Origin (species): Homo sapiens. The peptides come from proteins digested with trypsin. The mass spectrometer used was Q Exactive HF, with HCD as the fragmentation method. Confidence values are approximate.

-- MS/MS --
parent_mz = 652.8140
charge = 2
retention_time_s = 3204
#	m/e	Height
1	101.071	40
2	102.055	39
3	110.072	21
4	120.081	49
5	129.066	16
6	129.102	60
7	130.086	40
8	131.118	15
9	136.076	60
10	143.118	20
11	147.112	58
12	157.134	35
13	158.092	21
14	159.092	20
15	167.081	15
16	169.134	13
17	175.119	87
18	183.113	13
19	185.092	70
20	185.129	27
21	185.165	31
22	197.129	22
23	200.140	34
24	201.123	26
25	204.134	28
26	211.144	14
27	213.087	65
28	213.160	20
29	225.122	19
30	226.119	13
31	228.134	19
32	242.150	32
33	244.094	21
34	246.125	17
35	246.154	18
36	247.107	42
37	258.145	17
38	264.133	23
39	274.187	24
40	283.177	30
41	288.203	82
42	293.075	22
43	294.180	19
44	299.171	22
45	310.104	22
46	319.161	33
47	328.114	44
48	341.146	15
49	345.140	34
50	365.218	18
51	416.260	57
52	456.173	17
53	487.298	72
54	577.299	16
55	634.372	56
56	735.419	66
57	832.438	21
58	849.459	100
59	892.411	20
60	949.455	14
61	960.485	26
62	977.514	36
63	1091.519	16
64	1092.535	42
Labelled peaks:
101.071  immonium Q
120.081  immonium F
129.066  int. AG
157.134  int. LA-CO
158.092  y1-NH3
175.119  y1
185.092  a2
185.129  int. LA
213.087  b2
242.150  int. AGL
244.094  int. DQ
246.154  y2
310.104  b3-H2O
328.114  b3
341.146  int. PDQ
416.260  y4
456.173  b4
487.298  y5
634.372  y6
735.419  y7
832.438  y8-NH3
849.459  y8
960.485  y9-NH3
977.514  y9
1092.535  y10
Leading candidate: DPDQNTFAGLAR
Estimated confidence: 99%
Calculated mass: 1303.6157 Da
Precursor mass error: -1.7 ppm
Backbone bonds with an ion: 9 of 11
Order not fixed by the main ion series: D1-P2, G9-L10